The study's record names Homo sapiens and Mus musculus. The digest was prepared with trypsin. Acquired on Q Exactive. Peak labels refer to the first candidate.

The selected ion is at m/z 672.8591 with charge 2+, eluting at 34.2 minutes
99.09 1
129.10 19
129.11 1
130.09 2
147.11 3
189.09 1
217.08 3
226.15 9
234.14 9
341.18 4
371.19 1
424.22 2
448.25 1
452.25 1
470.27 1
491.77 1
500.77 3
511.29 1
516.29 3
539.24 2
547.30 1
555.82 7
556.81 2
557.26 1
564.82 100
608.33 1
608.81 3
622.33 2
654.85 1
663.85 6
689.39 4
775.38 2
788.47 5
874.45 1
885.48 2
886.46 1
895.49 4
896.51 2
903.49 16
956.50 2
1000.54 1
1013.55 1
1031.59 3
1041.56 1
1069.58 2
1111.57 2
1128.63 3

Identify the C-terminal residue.
Lysine (K)

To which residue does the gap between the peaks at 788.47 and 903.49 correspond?
A difference of 115.02 is observed; it matches aspartate (D), residue mass 115.03.

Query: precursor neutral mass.
1343.704 Da. Working: subtract the proton mass 1.00728 from the m/z, then multiply by 2.

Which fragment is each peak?
147.11 (y1) | 234.14 (y2) | 689.39 (y6) | 788.47 (y7) | 903.49 (y8) | 452.25 (y8++) | 1031.59 (y9) | 516.29 (y9++) | 1128.63 (y10) | 564.82 (y10++) | 622.33 (y11++) | 217.08 (b2) | 557.26 (b5) | 491.77 (b9++) | 1111.57 (b10) | 129.10 (y1-H2O) | 130.09 (y1-NH3) | 885.48 (y8-H2O) | 886.46 (y8-NH3) | 555.82 (y10-H2O++) | 424.22 (b4-H2O) | 539.24 (b5-H2O) | 189.09 (a2) | 663.85 (parent-H2O++) | 226.15 (PK internal) | 341.18 (DPK internal) | 511.29 (PKDVA internal) | 129.11 (imm. R)

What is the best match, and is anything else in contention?
TDPKDVARVESK (confident, 99%)

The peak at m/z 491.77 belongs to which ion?
Ion: b9++. m/z: 491.77. Corresponds to the first 9 residues (TDPKDVARV), charge 2+.

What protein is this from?
Phosphoenolpyruvate carboxykinase [GTP], mitochondrial (PCK2, Q16822, Homo sapiens), residues 97 to 108 (not unique: other genes encoding it, 1).

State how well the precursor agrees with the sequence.
The theoretical value, m/z 672.8595, yields a relative error of -0.6 ppm.

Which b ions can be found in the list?
b2, b5, b9 and b10.